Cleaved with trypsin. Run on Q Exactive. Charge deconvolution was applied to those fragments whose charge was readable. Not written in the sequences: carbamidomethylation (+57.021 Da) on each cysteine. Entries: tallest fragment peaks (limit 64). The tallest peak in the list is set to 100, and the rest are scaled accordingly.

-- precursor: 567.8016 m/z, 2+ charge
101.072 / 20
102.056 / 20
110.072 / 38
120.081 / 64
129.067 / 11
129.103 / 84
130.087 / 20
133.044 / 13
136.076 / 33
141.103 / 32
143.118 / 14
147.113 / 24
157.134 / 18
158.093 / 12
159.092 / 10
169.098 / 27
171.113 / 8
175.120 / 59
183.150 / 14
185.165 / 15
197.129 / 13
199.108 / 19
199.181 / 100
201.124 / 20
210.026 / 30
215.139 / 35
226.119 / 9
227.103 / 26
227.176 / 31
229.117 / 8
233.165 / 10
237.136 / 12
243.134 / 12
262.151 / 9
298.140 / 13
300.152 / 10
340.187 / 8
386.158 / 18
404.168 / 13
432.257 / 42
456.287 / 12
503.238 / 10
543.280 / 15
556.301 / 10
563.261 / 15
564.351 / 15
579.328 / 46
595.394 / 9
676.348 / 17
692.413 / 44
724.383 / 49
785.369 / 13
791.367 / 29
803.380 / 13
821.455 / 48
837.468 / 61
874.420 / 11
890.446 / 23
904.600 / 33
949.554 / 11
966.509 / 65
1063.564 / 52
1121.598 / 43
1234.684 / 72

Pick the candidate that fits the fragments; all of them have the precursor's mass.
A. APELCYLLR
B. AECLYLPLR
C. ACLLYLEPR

A; APELCYLLR.

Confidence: firm, 99%
Ion assignments: 102.056 Imm-E; 133.044 Imm-C(cam); 136.076 Imm-Y; 141.103 a(2)+; 158.093 y(1)-NH3+; 169.098 b(2)+; 175.120 y(1)+; 298.140 b(3)+; 340.187 internal PEL; 564.351 y(4)+; 724.383 y(5)+; 837.468 y(6)+; 966.509 y(7)+; 1063.564 y(8)+